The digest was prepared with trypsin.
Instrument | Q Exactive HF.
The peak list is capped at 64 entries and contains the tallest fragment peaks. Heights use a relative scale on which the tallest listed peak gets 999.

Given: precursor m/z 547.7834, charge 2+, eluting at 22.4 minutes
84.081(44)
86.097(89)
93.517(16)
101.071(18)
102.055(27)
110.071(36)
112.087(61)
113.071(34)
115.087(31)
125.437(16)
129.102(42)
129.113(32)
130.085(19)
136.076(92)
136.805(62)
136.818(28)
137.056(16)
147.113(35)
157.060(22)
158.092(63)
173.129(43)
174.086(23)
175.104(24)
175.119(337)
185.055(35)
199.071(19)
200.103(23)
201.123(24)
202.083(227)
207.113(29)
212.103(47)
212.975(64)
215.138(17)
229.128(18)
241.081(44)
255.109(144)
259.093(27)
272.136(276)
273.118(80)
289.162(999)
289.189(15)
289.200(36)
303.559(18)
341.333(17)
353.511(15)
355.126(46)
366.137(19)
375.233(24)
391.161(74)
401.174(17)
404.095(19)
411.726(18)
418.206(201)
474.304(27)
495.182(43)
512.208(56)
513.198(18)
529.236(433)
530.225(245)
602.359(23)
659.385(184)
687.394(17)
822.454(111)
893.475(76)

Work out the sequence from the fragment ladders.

A precursor at m/z 547.7834 with charge 2+ means a neutral mass of 1093.552 Da.

y series from the C-terminal end, starting value H2O + H+ (19.018):
y1 175.119: +156.101 = R
y3 375.233: +200.114 = a mass that would fit L/I + S, or T + V
y4 474.304: +99.071 = V
y5 602.359: +128.055 = Q
y6 659.385: +57.026 = G
y7 822.454: +163.069 = Y
y8 893.475: +71.021 = A
Gap between the last y ion and the whole peptide (MH+): 201.08 = a mass that would fit N + S

The b-ion series, read from the N-terminus, with a start of 1.007 (one proton):
b2 202.083: +201.076 = a mass that would fit N + S
b3 273.118: +71.035 = A

These steps get as far as [201.076]AYGQV[200.114]R, leaving the gaps open.

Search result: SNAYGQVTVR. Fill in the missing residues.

201.076: SN, 201.075 by calculation
200.114: TV, 200.116 by calculation
Its calculated mass is 1093.552 Da, and the precursor gives 1093.552.

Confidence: 99%
Peak annotations:
immonium Q: 101.071
immonium R-NH3: 112.087
immonium R: 129.113
immonium Y: 136.076
y_1-NH3: 158.092
a_2: 174.086
y_1: 175.119
b_2-NH3: 185.055
b_2: 202.083
b_3-H2O: 255.109
b_3: 273.118
y_3: 375.233
y_7 2+: 411.726
y_4: 474.304
y_5: 602.359
y_6: 659.385
y_7: 822.454
y_8: 893.475